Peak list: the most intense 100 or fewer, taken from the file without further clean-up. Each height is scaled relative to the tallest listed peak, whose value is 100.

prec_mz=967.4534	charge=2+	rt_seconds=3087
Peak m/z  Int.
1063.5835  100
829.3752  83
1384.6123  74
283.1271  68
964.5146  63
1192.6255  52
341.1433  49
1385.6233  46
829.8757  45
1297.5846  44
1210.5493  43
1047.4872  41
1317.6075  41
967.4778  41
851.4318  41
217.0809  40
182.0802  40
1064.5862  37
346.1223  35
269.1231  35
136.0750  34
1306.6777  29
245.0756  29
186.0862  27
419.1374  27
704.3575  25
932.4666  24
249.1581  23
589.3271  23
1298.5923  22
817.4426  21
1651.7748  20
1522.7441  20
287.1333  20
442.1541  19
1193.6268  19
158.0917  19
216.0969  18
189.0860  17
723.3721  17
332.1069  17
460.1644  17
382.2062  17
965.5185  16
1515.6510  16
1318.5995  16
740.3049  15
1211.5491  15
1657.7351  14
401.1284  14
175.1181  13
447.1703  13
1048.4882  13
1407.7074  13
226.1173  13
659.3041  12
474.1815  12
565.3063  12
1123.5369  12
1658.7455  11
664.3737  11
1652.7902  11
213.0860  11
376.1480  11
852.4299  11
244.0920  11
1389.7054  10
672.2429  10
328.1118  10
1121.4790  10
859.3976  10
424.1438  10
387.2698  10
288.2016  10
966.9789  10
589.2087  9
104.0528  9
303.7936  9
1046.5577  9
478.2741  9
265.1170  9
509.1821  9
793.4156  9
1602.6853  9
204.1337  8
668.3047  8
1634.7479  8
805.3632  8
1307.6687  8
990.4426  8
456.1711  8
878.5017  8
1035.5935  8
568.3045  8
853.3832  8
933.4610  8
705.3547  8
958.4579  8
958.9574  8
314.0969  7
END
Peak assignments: 204.13 is y2 +GK, 740.30 is y6, 853.38 is y7 +L, 990.44 is y8 +H, 1121.48 is y9 +M, 1317.61 is y11 +PV, 659.30 is y11²⁺, 1657.74 is y15, 829.38 is y15²⁺, 249.16 is a2, 958.46 is parent-H2O²⁺, 104.05 is M immonium, 136.08 is Y immonium, 829.88 is y15²⁺ iso1, 958.96 is parent-H2O²⁺ iso1, 1318.60 is y11 iso1, 1658.75 is y15 iso1
Leading candidate: YIPGADPVMHLYDEEGK
Assignment confidence: 99%
Could also be: none found
Modified residues: none | Molecular formula: C87H128N20O28S | Monoisotopic mass: 1932.8928 Da | Precursor mass error: -0.3 ppm | Explained intensity: 17% | Cleavages seen: 7 of 16 | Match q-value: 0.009 | Protein: Glutamic acid-rich protein-like (LOC116308865, A0A6P8J654) | Protein positions: 56-72 | Precursor neutral mass: 1932.892 Da | Order not fixed by the main ion series: Y1-I2, P3-D6, P7-V8, Y12-E15, G16-K17

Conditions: The biological material was derived from Actinia fragacea. Sample details: extract: SDT buffer protein extract, trypsin digest. The peptides come from proteins digested with trypsin. Acquisition: HCD on Q Exactive HF.